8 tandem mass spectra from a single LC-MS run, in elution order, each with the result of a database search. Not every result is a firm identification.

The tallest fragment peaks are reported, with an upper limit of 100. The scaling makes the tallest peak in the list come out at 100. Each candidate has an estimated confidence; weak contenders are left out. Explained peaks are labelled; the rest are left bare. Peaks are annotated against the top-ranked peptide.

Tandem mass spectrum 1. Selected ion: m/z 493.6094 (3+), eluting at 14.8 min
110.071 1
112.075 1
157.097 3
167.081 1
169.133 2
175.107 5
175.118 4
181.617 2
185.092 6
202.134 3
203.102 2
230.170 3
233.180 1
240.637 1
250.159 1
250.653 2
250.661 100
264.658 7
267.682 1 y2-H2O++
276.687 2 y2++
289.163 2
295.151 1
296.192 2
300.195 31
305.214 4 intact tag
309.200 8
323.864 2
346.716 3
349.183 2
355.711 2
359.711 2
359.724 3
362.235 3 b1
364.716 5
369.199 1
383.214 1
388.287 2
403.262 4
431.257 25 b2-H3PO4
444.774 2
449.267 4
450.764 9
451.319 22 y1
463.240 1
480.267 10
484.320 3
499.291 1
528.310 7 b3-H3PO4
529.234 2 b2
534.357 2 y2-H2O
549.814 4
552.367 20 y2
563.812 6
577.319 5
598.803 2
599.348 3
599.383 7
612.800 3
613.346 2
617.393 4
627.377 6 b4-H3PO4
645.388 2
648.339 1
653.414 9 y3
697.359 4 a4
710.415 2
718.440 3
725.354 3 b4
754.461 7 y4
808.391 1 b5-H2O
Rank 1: (tmtpro)-GS(ph)PVTTTK(tmtpro) 99%
Theoretical neutral mass: 1477.8039 Da

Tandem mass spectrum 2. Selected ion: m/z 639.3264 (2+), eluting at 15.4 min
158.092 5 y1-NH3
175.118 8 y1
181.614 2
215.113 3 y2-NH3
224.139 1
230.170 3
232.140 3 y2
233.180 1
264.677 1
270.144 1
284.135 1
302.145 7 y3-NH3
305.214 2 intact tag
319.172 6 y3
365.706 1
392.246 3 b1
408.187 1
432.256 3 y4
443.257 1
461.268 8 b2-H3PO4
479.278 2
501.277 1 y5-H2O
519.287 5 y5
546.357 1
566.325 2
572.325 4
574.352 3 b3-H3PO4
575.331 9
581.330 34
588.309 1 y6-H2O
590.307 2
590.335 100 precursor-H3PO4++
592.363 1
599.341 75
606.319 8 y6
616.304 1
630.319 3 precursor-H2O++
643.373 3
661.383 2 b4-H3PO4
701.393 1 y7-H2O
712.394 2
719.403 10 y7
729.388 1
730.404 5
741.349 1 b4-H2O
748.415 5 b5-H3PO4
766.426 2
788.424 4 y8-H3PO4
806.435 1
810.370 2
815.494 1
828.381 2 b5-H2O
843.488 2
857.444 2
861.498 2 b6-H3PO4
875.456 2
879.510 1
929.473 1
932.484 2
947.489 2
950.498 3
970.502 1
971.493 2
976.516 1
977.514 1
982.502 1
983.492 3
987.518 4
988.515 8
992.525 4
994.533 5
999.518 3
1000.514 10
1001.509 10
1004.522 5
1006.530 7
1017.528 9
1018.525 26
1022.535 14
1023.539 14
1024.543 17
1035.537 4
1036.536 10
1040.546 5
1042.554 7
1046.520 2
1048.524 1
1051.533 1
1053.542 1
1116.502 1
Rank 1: (tmtpro)-SS(ph)ISSISGR 85% or (tmtpro)-SSIS(ph)SISGR 10%
Too few site-determining ions to place the modification firmly.
Theoretical neutral mass: 1276.6349 Da

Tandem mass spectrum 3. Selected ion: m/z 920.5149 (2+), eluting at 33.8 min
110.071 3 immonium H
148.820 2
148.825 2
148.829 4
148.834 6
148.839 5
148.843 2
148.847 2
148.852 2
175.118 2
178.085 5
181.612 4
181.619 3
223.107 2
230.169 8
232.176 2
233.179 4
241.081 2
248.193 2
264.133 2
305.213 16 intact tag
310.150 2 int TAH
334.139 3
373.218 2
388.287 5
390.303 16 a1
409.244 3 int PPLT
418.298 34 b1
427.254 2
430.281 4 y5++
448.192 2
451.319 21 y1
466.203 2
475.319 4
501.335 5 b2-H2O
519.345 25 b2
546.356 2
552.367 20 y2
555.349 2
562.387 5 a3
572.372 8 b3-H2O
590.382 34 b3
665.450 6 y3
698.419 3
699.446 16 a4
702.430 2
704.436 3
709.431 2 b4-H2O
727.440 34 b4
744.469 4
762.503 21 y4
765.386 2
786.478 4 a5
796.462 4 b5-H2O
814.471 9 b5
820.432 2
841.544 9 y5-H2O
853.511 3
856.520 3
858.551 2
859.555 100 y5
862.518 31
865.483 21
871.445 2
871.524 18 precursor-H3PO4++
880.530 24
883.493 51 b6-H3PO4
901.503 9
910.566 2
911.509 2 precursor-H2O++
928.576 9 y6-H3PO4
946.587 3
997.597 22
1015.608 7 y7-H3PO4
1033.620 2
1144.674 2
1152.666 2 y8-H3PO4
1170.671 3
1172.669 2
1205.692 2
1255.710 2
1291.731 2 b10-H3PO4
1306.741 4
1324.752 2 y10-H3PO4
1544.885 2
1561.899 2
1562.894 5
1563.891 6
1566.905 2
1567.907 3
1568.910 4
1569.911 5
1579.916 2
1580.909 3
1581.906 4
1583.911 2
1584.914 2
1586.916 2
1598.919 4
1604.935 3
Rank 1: (tmtpro)-ITAHSS(ph)PPLTK(tmtpro) 99%
Theoretical neutral mass: 1839.0152 Da

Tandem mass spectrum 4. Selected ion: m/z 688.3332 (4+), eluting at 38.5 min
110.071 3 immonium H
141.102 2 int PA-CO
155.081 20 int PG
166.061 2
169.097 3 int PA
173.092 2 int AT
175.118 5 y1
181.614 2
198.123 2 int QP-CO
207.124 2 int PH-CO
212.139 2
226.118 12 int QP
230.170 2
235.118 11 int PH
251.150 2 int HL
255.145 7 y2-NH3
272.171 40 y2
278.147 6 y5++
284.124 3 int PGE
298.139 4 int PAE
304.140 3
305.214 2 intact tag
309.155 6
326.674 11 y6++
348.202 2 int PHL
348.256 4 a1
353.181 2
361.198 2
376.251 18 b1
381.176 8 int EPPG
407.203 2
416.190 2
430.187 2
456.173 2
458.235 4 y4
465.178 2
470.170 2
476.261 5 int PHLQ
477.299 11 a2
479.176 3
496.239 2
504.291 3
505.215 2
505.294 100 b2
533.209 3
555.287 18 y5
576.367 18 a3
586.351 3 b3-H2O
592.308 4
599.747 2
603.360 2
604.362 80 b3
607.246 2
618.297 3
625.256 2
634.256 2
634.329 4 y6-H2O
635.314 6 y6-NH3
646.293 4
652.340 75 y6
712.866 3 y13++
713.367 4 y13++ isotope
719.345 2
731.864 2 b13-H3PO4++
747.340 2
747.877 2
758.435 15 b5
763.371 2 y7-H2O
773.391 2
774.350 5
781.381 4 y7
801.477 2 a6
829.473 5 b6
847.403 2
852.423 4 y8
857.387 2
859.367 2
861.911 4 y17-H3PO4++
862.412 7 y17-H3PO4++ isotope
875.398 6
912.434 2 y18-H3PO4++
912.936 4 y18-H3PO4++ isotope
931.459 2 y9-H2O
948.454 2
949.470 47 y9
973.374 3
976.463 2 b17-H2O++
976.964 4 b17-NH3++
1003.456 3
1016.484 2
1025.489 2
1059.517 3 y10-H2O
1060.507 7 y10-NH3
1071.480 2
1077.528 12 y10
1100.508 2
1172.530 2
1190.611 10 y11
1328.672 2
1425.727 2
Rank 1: (tmtpro)-AEVPGATGGDS(ph)PHLQPAEPPGEPR 98%
Theoretical neutral mass: 2749.3033 Da

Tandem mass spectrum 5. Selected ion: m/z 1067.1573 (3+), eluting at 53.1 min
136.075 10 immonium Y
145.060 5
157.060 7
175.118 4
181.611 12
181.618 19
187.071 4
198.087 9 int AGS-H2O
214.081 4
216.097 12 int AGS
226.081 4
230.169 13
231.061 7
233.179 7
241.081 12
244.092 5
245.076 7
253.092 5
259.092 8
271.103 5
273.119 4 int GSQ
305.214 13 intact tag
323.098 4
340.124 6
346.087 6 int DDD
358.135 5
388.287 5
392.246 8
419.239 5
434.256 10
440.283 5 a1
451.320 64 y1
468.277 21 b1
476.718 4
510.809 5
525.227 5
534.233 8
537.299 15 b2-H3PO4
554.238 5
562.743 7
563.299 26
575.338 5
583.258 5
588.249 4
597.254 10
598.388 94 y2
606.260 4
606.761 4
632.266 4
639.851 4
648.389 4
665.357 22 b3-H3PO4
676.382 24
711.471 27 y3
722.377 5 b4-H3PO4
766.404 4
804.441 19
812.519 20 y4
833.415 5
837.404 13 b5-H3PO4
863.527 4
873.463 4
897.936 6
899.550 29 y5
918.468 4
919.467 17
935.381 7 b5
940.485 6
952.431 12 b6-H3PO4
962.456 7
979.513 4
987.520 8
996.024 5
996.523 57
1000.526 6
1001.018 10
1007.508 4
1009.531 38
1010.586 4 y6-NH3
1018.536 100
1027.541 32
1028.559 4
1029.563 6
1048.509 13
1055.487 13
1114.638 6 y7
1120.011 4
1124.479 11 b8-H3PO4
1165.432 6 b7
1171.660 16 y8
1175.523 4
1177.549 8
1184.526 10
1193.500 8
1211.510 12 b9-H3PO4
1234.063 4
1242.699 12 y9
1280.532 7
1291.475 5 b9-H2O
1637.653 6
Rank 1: (tmtpro)-YS(ph)QGDDDGSSSSGGSSVAGSQSTLFK(tmtpro) 99%
Theoretical neutral mass: 3198.4487 Da

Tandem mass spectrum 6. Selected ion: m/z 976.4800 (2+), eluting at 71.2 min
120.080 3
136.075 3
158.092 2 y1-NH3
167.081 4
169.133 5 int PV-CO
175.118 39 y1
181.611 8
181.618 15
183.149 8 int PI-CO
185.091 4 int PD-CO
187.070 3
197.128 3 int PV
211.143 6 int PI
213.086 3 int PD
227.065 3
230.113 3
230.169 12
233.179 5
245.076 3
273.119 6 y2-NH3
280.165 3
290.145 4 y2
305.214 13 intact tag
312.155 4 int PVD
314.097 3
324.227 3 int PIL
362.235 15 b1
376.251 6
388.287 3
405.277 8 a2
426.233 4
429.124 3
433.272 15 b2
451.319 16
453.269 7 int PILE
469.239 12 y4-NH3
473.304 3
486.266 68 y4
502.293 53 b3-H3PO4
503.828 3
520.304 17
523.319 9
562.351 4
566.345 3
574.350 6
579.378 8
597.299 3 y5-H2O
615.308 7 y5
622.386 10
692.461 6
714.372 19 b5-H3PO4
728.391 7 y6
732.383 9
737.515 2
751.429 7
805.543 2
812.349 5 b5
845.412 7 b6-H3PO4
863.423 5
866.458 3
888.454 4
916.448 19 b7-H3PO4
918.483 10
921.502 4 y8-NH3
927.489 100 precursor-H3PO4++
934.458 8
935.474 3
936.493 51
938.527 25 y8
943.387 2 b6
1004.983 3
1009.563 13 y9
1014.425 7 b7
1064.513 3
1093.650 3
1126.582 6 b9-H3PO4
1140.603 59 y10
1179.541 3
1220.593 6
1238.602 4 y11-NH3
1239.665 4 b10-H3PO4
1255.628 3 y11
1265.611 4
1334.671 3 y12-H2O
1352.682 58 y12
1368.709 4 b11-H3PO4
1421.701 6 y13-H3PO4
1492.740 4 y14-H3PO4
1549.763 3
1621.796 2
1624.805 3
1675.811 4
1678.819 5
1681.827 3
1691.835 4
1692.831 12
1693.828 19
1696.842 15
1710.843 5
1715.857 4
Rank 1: (tmtpro)-GAS(ph)PDMAPILEPVDR 99%
Theoretical neutral mass: 1950.9447 Da

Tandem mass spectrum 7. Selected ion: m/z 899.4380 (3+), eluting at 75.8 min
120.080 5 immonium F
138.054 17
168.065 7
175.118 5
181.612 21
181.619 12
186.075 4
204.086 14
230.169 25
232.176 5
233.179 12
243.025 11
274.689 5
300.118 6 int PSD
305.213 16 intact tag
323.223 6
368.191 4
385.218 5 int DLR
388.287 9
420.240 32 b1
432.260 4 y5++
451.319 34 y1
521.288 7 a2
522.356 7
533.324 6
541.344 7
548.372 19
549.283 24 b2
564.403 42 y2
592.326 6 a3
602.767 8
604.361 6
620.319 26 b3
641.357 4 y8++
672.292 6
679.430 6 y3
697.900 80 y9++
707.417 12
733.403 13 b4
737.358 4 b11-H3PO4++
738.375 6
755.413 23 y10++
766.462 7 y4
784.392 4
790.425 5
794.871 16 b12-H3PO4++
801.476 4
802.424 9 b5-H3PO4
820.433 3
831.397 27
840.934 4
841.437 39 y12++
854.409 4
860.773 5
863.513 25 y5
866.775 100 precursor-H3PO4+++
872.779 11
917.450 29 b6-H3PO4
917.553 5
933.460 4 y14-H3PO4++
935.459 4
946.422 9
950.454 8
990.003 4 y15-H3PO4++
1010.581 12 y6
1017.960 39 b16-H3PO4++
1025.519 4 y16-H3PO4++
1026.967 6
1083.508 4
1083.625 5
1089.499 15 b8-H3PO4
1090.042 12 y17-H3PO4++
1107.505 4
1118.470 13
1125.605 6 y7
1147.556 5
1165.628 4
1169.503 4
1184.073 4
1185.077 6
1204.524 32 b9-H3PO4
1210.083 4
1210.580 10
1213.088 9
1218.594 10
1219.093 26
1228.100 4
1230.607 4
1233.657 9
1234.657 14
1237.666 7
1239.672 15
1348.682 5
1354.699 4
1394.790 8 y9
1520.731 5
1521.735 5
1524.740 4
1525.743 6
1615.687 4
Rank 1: (tmtpro)-DEALS(ph)DGDDLRDFPSDLK(tmtpro) 99%
Theoretical neutral mass: 2695.2875 Da

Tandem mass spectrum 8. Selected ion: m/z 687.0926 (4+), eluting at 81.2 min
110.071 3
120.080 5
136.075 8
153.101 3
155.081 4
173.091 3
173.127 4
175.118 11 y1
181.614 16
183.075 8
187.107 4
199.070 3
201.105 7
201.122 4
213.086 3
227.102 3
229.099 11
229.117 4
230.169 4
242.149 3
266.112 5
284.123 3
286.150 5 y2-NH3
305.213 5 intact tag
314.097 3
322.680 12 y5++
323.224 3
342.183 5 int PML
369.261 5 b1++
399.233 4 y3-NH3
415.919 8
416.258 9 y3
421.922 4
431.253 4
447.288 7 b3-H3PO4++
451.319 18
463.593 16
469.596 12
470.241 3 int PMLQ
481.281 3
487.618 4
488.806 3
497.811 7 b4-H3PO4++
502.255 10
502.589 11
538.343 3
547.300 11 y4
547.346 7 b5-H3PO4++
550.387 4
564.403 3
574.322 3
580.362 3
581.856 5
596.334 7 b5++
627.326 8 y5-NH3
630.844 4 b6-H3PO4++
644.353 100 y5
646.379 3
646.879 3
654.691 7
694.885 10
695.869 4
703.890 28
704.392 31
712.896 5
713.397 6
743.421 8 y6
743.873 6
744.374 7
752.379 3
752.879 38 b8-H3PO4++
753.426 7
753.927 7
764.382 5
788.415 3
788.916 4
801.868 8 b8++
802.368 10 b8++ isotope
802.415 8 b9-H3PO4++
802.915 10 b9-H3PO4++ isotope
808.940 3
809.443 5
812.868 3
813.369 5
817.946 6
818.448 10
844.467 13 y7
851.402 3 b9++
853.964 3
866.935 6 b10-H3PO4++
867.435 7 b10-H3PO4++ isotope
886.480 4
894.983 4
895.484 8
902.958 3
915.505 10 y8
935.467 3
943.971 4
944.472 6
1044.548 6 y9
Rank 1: (tmtpro)-K(tmtpro)SS(ph)TVS(ph)EDVEATVPMLQR 60% or (tmtpro)-K(tmtpro)S(ph)STVS(ph)EDVEATVPMLQR 35%
Too few site-determining ions to place the modification firmly.

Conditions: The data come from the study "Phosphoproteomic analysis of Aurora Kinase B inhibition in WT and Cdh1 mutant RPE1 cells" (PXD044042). The sample originates from Homo sapiens. The study asks how inhibition of Aurora kinase B with barasertib changes protein phosphorylation in wild-type and Cdh1 mutant RPE1 cells. Conditions were multiplexed with TMT16 labelling, and phosphopeptides were enriched and analysed; both runs hold the pooled labelled mix. The proteins underwent trypsin digestion. For these measurements the instrument was Orbitrap Eclipse and fragmentation was done by HCD.